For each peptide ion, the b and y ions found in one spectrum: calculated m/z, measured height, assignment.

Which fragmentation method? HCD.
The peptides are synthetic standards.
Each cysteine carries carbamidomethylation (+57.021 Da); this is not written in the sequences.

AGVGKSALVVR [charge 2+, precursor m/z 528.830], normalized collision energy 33
129.066; I=2 b2 / 175.119; I=13 y1 / 228.134; I=5 b3 / 274.187; I=4 y2 / 285.156; I=6 b4
373.256; I=7 y3 / 386.756; I=8 y7 2+ / 413.251; I=4 b5 / 415.266; I=31 y8 2+ / 464.801; I=19 y9 2+
486.340; I=11 y4 / 493.311; I=24 y10 2+ / 500.283; I=4 b6 / 557.377; I=23 y5 / 571.320; I=2 b7
644.409; I=100 y6 / 684.404; I=3 b8 / 772.504; I=17 y7 / 783.472; I=5 b9 / 829.525; I=60 y8
882.541; I=2 b10 / 928.594; I=3 y9 / 985.615; I=1 y10

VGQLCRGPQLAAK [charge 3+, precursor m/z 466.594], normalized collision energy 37
147.113; I=100 y1 / 157.097; I=38 b2 / 218.150; I=98 y2 / 285.156; I=22 b3 / 289.187; I=56 y3
314.195; I=1 y6 2+ / 402.271; I=25 y4 / 420.756; I=3 y8 2+ / 498.756; I=2 b9 2+ / 500.771; I=25 y9 2+
530.330; I=3 y5 / 557.313; I=31 y10 2+ / 621.343; I=10 y11 2+ / 627.382; I=6 y6 / 649.854; I=63 y12 2+
714.372; I=3 b6 / 771.393; I=2 b7 / 1000.536; I=15 y9 / 1113.620; I=12 y10

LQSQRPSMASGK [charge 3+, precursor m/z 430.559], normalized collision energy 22
242.150; I=12 b2 / 417.219; I=1 y8 2+ / 481.248; I=3 y9 2+ / 524.764; I=100 y10 2+ / 580.276; I=17 y6
588.793; I=27 y11 2+ / 677.329; I=1 y7

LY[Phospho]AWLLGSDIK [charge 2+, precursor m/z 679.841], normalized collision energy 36
147.113; I=22 y1 / 260.197; I=35 y2 / 357.121; I=100 b2 / 375.224; I=8 y3 / 428.158; I=64 b3
462.256; I=10 y4 / 519.277; I=49 y5 / 614.237; I=22 b4 / 632.361; I=52 y6 / 727.321; I=10 b5
745.445; I=38 y7 / 840.406; I=3 b6 / 931.525; I=22 y8 / 1002.562; I=34 y9 / 1245.592; I=10 y10

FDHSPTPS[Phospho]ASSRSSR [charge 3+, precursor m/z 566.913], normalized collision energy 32
175.119; I=15 y1 / 375.696; I=23 y7 2+ / 400.162; I=100 b3 / 459.195; I=7 y8 2+ / 487.194; I=79 b4
606.772; I=16 y11 2+ / 650.288; I=14 y12 2+ / 679.348; I=15 y6

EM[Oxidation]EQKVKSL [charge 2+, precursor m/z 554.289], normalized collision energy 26
132.102; I=11 y1 / 219.134; I=100 y2 / 277.085; I=28 b2 / 347.229; I=63 y3 / 351.729; I=3 y6 2+
406.128; I=8 b3 / 416.250; I=8 y7 2+ / 445.226; I=43 b7 2+ / 446.297; I=21 y4 / 488.742; I=92 b8 2+
489.768; I=28 y8 2+ / 534.186; I=8 b4 / 574.392; I=28 y5 / 662.281; I=9 b5 / 702.451; I=23 y6
761.350; I=60 b6 / 831.493; I=56 y7 / 889.445; I=47 b7 / 976.477; I=6 b8

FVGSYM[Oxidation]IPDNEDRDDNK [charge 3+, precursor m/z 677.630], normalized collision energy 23
147.113; I=2 y1 / 247.144; I=16 b2 / 261.156; I=8 y2 / 304.166; I=3 b3 / 391.198; I=3 b4
503.215; I=2 y8 2+ / 554.261; I=1 b5 / 609.255; I=12 y10 2+ / 647.311; I=2 y5 / 665.797; I=7 y11 2+
739.315; I=10 y12 2+ / 814.380; I=2 b7 / 820.846; I=11 y13 2+ / 864.362; I=8 y14 2+ / 885.867; I=5 b15 2+
892.873; I=100 y15 2+ / 942.407; I=7 y16 2+ / 942.889; I=6 b16 2+ / 1005.423; I=1 y8 / 1217.503; I=6 y10